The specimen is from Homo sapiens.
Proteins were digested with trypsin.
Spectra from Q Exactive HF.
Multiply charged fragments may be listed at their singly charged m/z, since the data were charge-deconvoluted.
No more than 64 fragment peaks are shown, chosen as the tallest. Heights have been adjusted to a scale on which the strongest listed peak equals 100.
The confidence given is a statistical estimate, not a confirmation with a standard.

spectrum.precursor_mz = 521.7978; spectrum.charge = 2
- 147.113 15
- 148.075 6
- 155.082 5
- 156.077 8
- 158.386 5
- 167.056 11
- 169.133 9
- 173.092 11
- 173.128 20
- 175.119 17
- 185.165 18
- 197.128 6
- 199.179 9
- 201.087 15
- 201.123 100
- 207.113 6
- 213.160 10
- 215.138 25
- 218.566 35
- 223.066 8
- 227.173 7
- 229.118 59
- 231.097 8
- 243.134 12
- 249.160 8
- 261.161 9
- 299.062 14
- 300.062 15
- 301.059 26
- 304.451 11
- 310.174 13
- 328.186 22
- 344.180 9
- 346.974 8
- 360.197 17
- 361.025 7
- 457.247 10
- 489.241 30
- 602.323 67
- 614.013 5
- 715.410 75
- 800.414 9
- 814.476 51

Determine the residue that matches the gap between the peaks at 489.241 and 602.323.
The step is 113.082; leucine or isoleucine (L/I) has residue mass 113.084 and matches it.

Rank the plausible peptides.
DIVLLEQGR
Certainty: 0.99

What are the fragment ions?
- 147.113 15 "n/a"
- 148.075 6 "n/a"
- 155.082 5 "n/a"
- 156.077 8 "n/a"
- 158.386 5 "n/a"
- 167.056 11 "n/a"
- 169.133 9 "n/a"
- 173.092 11 "n/a"
- 173.128 20 "n/a"
- 175.119 17 "y1"
- 185.165 18 "internal IV-28"
- 197.128 6 "n/a"
- 199.179 9 "internal LL-28"
- 201.087 15 "n/a"
- 201.123 100 "a2"
- 207.113 6 "n/a"
- 213.160 10 "internal IV"
- 215.138 25 "internal LE-28"
- 218.566 35 "n/a"
- 223.066 8 "n/a"
- 227.173 7 "internal LL"
- 229.118 59 "b2"
- 231.097 8 "n/a"
- 243.134 12 "internal LE"
- 249.160 8 "n/a"
- 261.161 9 "n/a"
- 299.062 14 "n/a"
- 300.062 15 "n/a"
- 301.059 26 "n/a"
- 304.451 11 "n/a"
- 310.174 13 "b3-18"
- 328.186 22 "b3"
- 344.180 9 "n/a"
- 346.974 8 "n/a"
- 360.197 17 "y3"
- 361.025 7 "n/a"
- 457.247 10 "n/a"
- 489.241 30 "y4"
- 602.323 67 "y5"
- 614.013 5 "n/a"
- 715.410 75 "y6"
- 800.414 9 "n/a"
- 814.476 51 "y7"

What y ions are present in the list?
y1, y3, y4, y5, y6 and y7.

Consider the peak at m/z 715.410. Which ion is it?
The ion y6 gives the peak at m/z 715.410; it corresponds to the last 6 residues (LLEQGR), charge 1+.

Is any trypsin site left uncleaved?
No, none.